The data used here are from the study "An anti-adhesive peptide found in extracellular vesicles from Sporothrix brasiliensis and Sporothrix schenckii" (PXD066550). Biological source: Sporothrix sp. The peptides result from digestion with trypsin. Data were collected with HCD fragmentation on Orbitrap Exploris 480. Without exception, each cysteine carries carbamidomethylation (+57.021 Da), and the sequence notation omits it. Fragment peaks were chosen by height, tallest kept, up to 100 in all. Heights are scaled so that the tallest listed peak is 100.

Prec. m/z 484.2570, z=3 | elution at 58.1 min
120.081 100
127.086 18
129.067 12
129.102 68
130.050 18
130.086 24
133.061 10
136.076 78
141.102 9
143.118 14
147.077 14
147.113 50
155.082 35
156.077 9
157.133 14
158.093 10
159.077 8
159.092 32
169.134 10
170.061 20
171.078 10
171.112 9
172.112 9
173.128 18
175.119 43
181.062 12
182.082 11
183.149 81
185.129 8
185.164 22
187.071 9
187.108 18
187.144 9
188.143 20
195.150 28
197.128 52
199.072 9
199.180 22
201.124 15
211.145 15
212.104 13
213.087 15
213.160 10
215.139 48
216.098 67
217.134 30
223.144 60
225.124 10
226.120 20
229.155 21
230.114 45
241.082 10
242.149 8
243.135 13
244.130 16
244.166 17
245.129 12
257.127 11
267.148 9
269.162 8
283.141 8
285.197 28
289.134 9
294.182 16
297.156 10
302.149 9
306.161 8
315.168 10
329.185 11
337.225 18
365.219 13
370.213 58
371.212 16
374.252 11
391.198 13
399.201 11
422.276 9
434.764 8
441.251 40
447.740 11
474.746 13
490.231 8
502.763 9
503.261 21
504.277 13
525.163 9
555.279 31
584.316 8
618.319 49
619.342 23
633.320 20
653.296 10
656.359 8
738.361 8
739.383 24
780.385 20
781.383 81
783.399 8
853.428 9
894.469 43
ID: ELVSQIYDEARK
Posterior probability: 99%
Chemical formula: C63H103N17O22
Calculated mass: 1449.7464 Da
Error: +1.9 ppm
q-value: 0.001
Order not fixed by the main ion series: E1-L2, S4-Q5, D8-E9, A10-R11
Peaks accounted for: 129.102 is y1-H2O, 130.086 is y1-NH3, 136.076 is Imm-Y, 147.113 is y1, 215.139 is a2, 225.124 is b2-H2O, 243.135 is b2, 297.156 is internal-VSQ-H2O, 315.168 is internal-VSQ, 329.185 is internal-SQI, 374.252 is y3, 391.198 is y6++, 447.740 is y7++, 502.763 is y8-H2O++, 503.261 is y8-NH3++, 555.279 is y9++, 618.319 is y5, 781.383 is y6, 894.469 is y7